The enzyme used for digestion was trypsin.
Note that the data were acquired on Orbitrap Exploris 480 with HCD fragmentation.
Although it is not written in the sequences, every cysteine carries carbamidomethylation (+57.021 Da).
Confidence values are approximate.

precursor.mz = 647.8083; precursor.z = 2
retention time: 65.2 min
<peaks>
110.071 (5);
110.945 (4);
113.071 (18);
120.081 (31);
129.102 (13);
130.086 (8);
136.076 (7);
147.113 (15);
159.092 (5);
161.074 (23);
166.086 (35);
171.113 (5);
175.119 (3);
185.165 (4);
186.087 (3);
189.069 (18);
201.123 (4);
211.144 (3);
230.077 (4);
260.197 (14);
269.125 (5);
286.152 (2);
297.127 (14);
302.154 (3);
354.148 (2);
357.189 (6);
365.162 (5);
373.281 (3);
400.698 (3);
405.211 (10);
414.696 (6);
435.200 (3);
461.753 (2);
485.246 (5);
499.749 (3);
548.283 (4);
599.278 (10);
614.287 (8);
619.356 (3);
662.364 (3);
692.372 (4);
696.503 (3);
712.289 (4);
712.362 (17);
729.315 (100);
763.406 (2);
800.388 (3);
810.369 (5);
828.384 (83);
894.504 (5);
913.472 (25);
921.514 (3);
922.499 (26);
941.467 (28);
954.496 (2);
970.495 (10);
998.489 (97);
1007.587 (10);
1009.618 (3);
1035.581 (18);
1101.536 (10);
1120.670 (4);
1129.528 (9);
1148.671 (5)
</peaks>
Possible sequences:
1. RAEGAEDVIGMF [99%]
PTMs: none; Elemental formula: C55H87N15O19S; Monoisotopic mass: 1293.6023 Da; Matched intensity: 67%; Bond coverage: 8 of 11; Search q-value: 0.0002; Neutral mass: 1293.602 Da; Cleavage: one end was not made by the enzyme; Residues the ladder does not order: R1-E3, G4-A5
Fragment annotation:
* 166.086 = y1 +F
* 297.127 = y2 +M
* 354.148 = y3 +G
* 810.369 = y7
* 357.189 = b3 +RAE
* 485.246 = b5 +GA
* 614.287 = b6 +E
* 729.315 = b7 +D
* 365.162 = b7++
* 828.384 = b8 +V
* 414.696 = b8++
* 941.467 = b9 +I
* 998.489 = b10 +G
* 499.749 = b10++
* 1129.528 = b11 +M
* 712.289 = b7-NH3
* 800.388 = a8
* 913.472 = a9
* 970.495 = a10
* 1101.536 = a11
* 161.074 = internal GM-CO
* 171.113 = internal IG
* 189.069 = internal GM
* 302.154 = internal IGM
* 120.081 = Imm-F